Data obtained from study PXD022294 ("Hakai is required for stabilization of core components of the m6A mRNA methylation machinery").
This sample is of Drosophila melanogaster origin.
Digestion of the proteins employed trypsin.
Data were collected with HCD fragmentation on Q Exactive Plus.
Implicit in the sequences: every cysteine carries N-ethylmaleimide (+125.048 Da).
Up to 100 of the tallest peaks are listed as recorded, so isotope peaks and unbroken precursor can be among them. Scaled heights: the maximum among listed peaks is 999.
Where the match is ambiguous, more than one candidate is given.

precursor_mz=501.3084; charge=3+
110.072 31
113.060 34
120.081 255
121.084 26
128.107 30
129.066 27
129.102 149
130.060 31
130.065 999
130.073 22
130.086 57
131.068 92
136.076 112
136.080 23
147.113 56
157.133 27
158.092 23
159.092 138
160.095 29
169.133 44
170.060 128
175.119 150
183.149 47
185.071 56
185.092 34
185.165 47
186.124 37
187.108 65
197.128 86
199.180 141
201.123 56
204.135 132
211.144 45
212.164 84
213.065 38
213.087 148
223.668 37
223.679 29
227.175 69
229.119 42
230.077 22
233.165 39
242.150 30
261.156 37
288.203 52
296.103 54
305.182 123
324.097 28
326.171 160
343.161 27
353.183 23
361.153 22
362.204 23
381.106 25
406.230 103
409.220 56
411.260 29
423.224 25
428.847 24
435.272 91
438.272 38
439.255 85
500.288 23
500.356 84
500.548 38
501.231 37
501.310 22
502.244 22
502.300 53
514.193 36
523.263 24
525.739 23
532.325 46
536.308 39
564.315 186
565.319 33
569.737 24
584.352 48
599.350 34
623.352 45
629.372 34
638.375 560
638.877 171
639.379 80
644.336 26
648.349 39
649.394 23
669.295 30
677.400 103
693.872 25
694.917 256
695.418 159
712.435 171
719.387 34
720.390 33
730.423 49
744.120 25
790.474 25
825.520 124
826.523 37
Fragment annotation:
120.08,F immonium
121.08,F immonium iso1
158.09,y1-NH3
175.12,y1
199.18,a2
227.18,b2
288.20,y2
435.27,y3
501.31,p+++
564.32,y4
565.32,y4 iso1
599.35,b10-NH3++
629.37,y10-H2O++
638.38,y10++
638.88,y10++ iso1
639.38,y10++ iso2
677.40,y5
694.92,y11++
695.42,y11++ iso1
712.44,b6
825.52,b7
826.52,b7 iso1
Candidate sequences:
  LLSRLELIEFLR - 0.99
PTMs: none; Theoretical neutral mass: 1500.9028 Da; Backbone bonds with an ion: 8 of 11; Species: Drosophila melanogaster; Measured neutral mass: 1500.903 Da